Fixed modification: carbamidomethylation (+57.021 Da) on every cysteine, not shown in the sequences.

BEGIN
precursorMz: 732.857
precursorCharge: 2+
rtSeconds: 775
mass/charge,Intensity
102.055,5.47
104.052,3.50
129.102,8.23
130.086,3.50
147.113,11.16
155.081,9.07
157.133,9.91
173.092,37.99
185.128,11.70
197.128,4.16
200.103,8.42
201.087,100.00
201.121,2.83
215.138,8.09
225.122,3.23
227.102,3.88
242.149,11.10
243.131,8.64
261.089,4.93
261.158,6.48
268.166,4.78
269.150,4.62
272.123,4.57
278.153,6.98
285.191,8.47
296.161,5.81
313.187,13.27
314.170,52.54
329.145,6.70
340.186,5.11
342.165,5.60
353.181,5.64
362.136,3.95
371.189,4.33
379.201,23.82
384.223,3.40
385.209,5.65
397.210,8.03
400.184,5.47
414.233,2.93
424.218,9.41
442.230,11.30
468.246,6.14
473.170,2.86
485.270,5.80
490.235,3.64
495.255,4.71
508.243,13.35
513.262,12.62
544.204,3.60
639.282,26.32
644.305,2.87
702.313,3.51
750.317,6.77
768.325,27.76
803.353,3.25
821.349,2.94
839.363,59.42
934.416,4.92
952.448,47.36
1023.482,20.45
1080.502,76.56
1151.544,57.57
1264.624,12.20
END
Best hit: AELAGALAEMETMK
Estimated probability: 0.99
Mods: none | Bonds covered: 12 of 13 | Measured neutral mass: 1463.699 Da | Order taken from the database: A1-E2
Marked peaks: 102.055 is immonium E, 104.052 is immonium M, 129.102 is y1-H2O, 130.086 is y1-NH3, 147.113 is y1, 157.133 is LA-CO internal, 173.092 is a2, 185.128 is LA internal, 200.103 is AGA internal, 201.087 is b2, 242.149 is LAG internal, 261.089 is EM internal, 278.153 is y2, 296.161 is b3-H2O, 313.187 is LAGA internal, 314.170 is b3, 362.136 is MET internal, 371.189 is ELAG internal, 379.201 is y3, 385.209 is b4, 414.233 is a5, 424.218 is b5-H2O, 442.230 is b5, 485.270 is a6, 490.235 is y4-H2O, 495.255 is b6-H2O, 508.243 is y4, 513.262 is b6, 639.282 is y5, 750.317 is y6-H2O, 768.325 is y6, 821.349 is y7-H2O, 839.363 is y7, 952.448 is y8, 1023.482 is y9, 1080.502 is y10, 1151.544 is y11, 1264.624 is y12

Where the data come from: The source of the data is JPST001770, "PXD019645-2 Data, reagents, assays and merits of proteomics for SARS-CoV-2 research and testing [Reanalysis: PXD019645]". The protease used was trypsin. Source instrument: Orbitrap Fusion Lumos.